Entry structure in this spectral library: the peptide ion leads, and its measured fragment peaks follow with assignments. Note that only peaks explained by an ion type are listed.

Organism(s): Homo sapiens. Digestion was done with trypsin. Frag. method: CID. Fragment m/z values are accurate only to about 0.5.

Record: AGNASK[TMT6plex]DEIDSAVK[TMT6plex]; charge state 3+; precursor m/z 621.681
376.3,57(y1) 428.5,17(b7-H2O²⁺) 437.2,35(b7²⁺)
475.4,100(y2) 476.4,19(y2 M+1) 501.7,16(b8²⁺)
546.4,40(y3) 549.5,14(b9-H2O²⁺) 607.0,28(b10-H2O²⁺)
633.5,61(y4) 634.4,17(y4 M+1) 659.5,16(b11²⁺)
686.0,27(b12-H2O²⁺) 694.9,57(b12²⁺) 730.5,14(y5-H2O or a6)
735.6,14(b13-H2O²⁺) 744.6,39(b13²⁺) 748.4,71(y5)
749.5,25(y5 M+1) 861.5,15(y6)
Confidence: 99%

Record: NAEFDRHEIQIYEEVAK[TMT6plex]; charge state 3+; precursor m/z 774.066
376.3,26(y1) 447.4,52(y2) 546.4,17(y3)
556.8,16(b9²⁺) 621.0,37(b10²⁺) 675.5,15(y4)
677.6,42(b11²⁺) 804.4,21(y5) 823.3,18(b13²⁺)
888.1,72(b14²⁺) 937.5,100(b15²⁺) 967.5,17(y6)
973.2,70(b16²⁺) 1003.6,13(y14²⁺)
Confidence: 99%

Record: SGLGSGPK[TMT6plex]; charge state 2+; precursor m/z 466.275
258.2,7(b3) 287.2,4(a4) 315.2,9(b4)
328.7,9(y5-H2O²⁺) 337.9,10(y5²⁺) 374.2,4(a5)
376.3,7(y1) 384.2,19(b5-H2O) 394.2,18(y6²⁺)
441.3,37(b6-H2O) 457.4,100(precursor-H2O²⁺) 459.2,11(b6)
460.3,3(b6 M+1) 473.4,70(y2) 474.3,14(y2 M+1)
530.3,62(y3) 531.3,16(y3 M+1) 617.4,29(y4)
618.4,7(y4 M+1) 674.4,37(y5) 675.4,10(y5 M+1)
Confidence: 99%